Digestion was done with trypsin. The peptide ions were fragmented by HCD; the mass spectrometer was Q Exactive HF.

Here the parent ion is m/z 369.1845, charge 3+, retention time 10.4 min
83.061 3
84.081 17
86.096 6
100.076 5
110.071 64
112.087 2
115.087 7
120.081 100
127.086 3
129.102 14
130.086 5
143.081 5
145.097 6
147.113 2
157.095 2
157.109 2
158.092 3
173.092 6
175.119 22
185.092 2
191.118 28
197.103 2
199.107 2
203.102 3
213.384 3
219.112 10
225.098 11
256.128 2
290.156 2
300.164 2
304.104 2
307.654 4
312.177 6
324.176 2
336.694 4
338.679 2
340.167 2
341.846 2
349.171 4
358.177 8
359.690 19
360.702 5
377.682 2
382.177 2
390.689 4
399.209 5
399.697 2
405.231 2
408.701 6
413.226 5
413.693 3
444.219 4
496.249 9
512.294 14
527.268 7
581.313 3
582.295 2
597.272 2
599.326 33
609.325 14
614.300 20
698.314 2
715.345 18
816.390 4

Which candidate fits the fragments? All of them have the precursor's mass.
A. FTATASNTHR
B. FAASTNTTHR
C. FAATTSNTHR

C
For the b and y ions, the match counts are 6 for A, 8 for B and 12 for C.

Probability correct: 99%
Annotation:
ion	m/z
immonium F	120.081
immonium H	110.071
a2	191.118
y1	175.119
y5	614.300
y6	715.345
b2	219.112
y6²⁺	358.177
y4	527.268
internal AA-CO	115.087
internal AT	173.092
internal AT-CO	145.097
y7²⁺	408.701
y2	312.177
y3	413.226
internal AA	143.081
y7	816.390
y5²⁺	307.654
y6-H2O²⁺	349.171
y8²⁺	444.219
internal TT	203.102
y1-NH3	158.092
y7-H2O²⁺	399.697
y6-NH3	698.314
internal TT-H2O	185.092
immonium R-NH3	112.087
y5-NH3	597.272
y1-H2O	157.109